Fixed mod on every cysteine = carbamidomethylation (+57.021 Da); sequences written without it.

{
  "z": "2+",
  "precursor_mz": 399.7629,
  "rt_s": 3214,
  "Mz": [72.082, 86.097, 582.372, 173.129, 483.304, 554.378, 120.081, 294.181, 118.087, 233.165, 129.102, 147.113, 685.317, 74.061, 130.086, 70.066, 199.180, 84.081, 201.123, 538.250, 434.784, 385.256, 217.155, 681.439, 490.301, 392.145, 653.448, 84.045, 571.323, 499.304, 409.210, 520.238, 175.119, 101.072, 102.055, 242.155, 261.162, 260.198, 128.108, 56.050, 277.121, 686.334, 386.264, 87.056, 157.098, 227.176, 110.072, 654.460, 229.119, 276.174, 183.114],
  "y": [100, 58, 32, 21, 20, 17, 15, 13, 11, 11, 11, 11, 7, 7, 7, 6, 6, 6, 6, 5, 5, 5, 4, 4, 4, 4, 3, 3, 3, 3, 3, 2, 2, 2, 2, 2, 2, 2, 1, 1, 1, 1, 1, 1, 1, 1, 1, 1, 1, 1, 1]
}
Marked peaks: y1 = 118.09 | y2 = 217.16 | b4 = 483.30 | b4++ = 242.16 | b5 = 582.37 | b6 = 681.44 | a5 = 554.38 | a6 = 653.45 | imm. V = 72.08 | imm. L/I = 86.10 | imm. N = 87.06
Best match: RIVNVVV - low

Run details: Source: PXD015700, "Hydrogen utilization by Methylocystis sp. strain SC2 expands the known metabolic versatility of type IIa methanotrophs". Taxon: Methylocystis hydrogenophila. Proteins were proteolysed with trypsin. Mass spectrometer: Q Exactive.